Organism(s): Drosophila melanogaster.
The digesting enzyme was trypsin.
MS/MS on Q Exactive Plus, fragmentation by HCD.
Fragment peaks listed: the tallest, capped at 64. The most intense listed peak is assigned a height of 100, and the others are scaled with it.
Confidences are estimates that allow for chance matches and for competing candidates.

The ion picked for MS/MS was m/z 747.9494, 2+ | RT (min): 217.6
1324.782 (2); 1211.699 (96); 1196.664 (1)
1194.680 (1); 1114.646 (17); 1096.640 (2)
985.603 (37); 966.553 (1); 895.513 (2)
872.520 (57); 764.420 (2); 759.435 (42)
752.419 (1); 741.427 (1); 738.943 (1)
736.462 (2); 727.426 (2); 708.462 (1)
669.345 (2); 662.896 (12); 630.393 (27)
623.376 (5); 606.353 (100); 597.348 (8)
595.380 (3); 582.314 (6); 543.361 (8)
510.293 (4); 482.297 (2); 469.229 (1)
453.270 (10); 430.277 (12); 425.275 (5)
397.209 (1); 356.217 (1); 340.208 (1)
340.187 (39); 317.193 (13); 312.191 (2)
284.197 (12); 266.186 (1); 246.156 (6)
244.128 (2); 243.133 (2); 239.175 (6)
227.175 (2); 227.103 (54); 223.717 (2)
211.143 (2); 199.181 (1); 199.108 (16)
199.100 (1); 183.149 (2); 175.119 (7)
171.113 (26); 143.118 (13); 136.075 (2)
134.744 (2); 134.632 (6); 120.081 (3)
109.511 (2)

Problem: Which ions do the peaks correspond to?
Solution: y1 at 175.12, y2 at 246.16, y3 at 317.19, y4 at 430.28, y5 at 543.36, y6 at 630.39, y7 at 759.44, y8 at 872.52, y9 at 985.60, y10 at 1114.65, y11 at 1211.70, y11^2+ at 606.35, y12 at 1324.78, y12^2+ at 662.90, b2 at 171.11, b3 at 284.20, b5 at 510.29, b6 at 623.38, b7 at 736.46, y7-18 at 741.43, y10-18 at 1096.64, y11-17 at 1194.68, y11-18^2+ at 597.35, b3-18 at 266.19, a2 at 143.12, a5 at 482.30, a6 at 595.38, a7 at 708.46, precursor-18^2+ at 738.94, int. LP-28 at 183.15, int. PE-28 at 199.11, int. LL-28 at 199.18, int. LP at 211.14, int. PE at 227.10, int. LL at 227.18, int. EI at 243.13, int. LPE at 340.19, int. EIL at 356.22, int. LLPE at 453.27, int. PEILE at 582.31, int. PEILES at 669.35

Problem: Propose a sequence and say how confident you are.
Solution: GLLPEILESLLAAR (confidence 0.99)

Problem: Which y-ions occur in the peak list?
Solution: y1, y2, y3, y4, y5, y6, y7, y8, y9, y10, y11 and y12.

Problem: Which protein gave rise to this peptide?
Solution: DNA polymerase delta catalytic subunit (PolD1, P54358), residues 643 to 656.

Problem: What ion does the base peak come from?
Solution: The signal at m/z 606.353 corresponds to y11^2+, namely the last 11 residues (PEILESLLAAR), charge 2+.

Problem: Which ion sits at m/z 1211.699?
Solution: The ion at m/z 1211.699 is y11, corresponding to the last 11 residues (PEILESLLAAR), charge 1+.